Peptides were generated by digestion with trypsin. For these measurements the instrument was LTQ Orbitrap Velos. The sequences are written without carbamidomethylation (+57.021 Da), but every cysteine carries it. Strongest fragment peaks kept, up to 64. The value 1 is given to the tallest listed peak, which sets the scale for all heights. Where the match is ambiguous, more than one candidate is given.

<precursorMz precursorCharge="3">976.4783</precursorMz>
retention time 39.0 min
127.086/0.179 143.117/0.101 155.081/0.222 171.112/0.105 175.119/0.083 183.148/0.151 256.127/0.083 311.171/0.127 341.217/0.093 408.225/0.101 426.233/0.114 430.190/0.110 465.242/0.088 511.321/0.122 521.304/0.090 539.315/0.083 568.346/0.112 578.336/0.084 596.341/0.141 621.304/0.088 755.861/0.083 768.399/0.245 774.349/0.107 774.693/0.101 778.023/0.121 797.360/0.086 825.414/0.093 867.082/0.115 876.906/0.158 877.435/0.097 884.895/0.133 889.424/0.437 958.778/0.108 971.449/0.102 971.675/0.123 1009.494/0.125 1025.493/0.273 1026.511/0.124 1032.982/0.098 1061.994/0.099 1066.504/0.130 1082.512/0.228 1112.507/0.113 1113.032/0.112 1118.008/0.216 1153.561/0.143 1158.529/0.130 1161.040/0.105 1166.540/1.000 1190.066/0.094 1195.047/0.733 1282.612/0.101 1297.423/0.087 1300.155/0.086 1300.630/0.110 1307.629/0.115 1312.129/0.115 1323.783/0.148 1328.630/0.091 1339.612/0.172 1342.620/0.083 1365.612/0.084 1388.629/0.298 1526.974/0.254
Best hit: GLTGPIGPP(+15.99)GP(+15.99)AGAP(+15.99)GDKGEAGP(+15.99)SGPP(+15.99)GPTGAR
Match probability: 0.65
Lower-ranked matches: something else 0.35
Neutral mass: 2926.413 Da
Fragment assignments:
127.086/0.179(internal GP-CO) 143.117/0.101(a2) 155.081/0.222(internal GP) 171.112/0.105(b2) 175.119/0.083(y1) 183.148/0.151(?) 256.127/0.083(internal TGP) 311.171/0.127(b4-H2O) 341.217/0.093(?) 408.225/0.101(b5-H2O) 426.233/0.114(b5) 430.190/0.110(internal DKGE) 465.242/0.088(?) 511.321/0.122(a6) 521.304/0.090(b6-H2O) 539.315/0.083(b6) 568.346/0.112(a7) 578.336/0.084(b7-H2O) 596.341/0.141(b7) 621.304/0.088(?) 755.861/0.083(?) 768.399/0.245(y8) 774.349/0.107(?) 774.693/0.101(?) 778.023/0.121(?) 797.360/0.086(?) 825.414/0.093(y9) 867.082/0.115(?) 876.906/0.158(y19++) 877.435/0.097(?) 884.895/0.133(?) 889.424/0.437(?) 958.778/0.108(?) 971.449/0.102(?) 971.675/0.123(?) 1009.494/0.125(?) 1025.493/0.273(y11) 1026.511/0.124(?) 1032.982/0.098(y23++) 1061.994/0.099(?) 1066.504/0.130(?) 1082.512/0.228(y12) 1112.507/0.113(?) 1113.032/0.112(?) 1118.008/0.216(y25++) 1153.561/0.143(y13) 1158.529/0.130(?) 1161.040/0.105(?) 1166.540/1.000(y26++) 1190.066/0.094(?) 1195.047/0.733(y27++) 1282.612/0.101(y14) 1297.423/0.087(?) 1300.155/0.086(?) 1300.630/0.110(?) 1307.629/0.115(?) 1312.129/0.115(?) 1323.783/0.148(?) 1328.630/0.091(y30++) 1339.612/0.172(y15) 1342.620/0.083(?) 1365.612/0.084(?) 1388.629/0.298(?) 1526.974/0.254(?)